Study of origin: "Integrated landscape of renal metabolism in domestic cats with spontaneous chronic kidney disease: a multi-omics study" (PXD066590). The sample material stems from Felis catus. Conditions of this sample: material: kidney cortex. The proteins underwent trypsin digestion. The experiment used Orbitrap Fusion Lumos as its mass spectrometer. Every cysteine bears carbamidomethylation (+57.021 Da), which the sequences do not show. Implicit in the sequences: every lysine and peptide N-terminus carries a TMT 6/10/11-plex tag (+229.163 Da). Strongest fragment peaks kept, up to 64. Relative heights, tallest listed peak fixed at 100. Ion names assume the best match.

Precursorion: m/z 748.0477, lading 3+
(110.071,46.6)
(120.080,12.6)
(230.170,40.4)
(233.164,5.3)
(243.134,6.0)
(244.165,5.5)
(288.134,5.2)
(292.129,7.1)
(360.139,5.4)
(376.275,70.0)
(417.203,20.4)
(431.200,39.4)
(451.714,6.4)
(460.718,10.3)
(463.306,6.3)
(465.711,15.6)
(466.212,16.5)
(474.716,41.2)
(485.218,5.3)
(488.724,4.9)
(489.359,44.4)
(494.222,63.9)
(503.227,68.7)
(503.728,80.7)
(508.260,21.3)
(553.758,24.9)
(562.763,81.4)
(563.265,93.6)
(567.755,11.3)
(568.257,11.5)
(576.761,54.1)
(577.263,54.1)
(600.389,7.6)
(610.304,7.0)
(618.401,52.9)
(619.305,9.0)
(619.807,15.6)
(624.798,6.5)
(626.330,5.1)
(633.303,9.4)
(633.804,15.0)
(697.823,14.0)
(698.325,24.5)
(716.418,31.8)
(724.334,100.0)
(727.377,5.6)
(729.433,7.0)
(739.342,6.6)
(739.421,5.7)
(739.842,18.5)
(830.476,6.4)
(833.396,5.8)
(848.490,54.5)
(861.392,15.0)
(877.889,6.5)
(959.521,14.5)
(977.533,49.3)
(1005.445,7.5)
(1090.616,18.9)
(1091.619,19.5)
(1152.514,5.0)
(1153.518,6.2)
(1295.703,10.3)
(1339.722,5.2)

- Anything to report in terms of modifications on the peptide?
  No reportable modification.

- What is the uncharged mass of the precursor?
  2241.121 Da [(m/z − 1.00728) × 3].

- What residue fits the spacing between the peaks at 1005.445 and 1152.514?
  Measured gap 147.069 versus residue mass 147.068: a match to phenylalanine (F).

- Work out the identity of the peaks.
    110.071 imm H
  120.080 imm F
  230.170 intact tag
  243.134 IE internal
  292.129 SGF internal
  360.139 ETE internal
  376.275 y1
  431.200 b5++
  465.711 b6-H2O++
  466.212 b6-H2O++ isotope
  474.716 b6++
  489.359 y2
  494.222 b7-H2O++
  503.227 b7++
  503.728 b7++ isotope
  508.260 b2
  567.755 b8-H2O++
  568.257 b8-H2O++ isotope
  576.761 b8++
  577.263 b8++ isotope
  600.389 y3-H2O
  618.401 y3
  633.303 b9++
  697.823 b10++
  724.334 b4
  729.433 y4-H2O
  739.342 b11-H2O++
  830.476 y5-H2O
  833.396 a5
  848.490 y5
  861.392 b5
  959.521 y6-H2O
  977.533 y6
  1005.445 b7
  1090.616 y7
  1091.619 y7 isotope
  1152.514 b8
  1153.518 b8 isotope

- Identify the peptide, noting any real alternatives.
  YDTDHSGFIETEELK
Probability correct: 99%
Alternatives: none found

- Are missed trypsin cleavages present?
  Count: 0.

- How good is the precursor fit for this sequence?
  That is an error of +0.3 ppm, since the calculated m/z is 748.0475.